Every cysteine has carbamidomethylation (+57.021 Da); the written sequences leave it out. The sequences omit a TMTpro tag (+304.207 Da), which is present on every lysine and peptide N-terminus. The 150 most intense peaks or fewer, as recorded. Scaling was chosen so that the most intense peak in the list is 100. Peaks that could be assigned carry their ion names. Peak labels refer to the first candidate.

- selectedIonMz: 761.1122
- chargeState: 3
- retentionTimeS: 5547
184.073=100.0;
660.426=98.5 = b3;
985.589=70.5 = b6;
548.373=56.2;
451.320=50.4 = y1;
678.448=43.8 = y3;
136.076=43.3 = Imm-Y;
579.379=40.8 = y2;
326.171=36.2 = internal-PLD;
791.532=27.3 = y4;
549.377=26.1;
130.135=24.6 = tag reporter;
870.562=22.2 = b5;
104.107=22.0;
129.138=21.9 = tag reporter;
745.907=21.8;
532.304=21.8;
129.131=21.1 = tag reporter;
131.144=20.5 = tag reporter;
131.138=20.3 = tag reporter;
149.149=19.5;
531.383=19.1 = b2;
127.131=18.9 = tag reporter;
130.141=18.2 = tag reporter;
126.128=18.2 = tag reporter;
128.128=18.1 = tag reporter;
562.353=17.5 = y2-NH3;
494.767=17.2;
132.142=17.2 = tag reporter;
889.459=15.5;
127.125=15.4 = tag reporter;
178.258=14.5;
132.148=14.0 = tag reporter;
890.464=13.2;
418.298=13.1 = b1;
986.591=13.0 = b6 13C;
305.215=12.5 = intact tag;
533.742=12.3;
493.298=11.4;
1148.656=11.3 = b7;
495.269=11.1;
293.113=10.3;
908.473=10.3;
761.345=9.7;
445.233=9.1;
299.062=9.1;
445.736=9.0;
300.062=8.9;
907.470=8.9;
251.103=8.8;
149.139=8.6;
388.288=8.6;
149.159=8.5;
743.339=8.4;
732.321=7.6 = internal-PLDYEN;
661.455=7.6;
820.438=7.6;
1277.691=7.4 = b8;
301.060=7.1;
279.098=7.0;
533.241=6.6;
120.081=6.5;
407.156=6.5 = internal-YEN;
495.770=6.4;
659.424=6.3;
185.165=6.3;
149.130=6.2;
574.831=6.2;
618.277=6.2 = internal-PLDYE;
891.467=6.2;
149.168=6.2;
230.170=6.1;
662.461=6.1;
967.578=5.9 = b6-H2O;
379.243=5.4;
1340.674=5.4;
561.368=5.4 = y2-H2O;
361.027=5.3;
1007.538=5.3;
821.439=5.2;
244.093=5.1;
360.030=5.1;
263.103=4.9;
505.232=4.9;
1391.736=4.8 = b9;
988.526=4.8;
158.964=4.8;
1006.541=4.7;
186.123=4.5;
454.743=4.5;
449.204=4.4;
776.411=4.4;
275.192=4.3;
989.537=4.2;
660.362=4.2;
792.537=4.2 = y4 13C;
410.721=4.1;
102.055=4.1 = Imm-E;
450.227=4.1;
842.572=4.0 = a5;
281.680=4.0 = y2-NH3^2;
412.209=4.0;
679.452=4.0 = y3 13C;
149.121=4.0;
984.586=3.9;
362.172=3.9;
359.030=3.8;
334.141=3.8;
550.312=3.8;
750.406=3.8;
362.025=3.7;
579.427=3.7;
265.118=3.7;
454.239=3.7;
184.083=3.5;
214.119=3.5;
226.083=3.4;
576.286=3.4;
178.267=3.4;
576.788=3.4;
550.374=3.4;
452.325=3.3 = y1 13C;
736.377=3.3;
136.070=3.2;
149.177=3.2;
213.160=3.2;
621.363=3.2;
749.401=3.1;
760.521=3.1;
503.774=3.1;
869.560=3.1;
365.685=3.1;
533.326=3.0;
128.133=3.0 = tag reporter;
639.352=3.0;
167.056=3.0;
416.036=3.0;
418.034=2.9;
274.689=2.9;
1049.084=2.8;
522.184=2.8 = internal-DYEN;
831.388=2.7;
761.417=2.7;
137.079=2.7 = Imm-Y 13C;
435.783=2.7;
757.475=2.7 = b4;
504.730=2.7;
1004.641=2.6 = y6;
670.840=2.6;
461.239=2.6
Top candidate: LIEPLDYENVIVQK (90%)
Elemental formula: C93[13C]14H175N19[15N]4O30 | Explained intensity: 50% | Backbone bonds with an ion: 13 of 13 | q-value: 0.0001 | Protein: Dedicator of cytokinesis protein 9 (Dock9, Q8BIK4) | Protein positions: 59-72 | Measured neutral mass: 2280.315 Da

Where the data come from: Species: Mus musculus. Conditions of this sample: material: heart. Peptides were produced with trypsin as the protease. Fragment spectra were generated by HCD and measured on Orbitrap Fusion Lumos.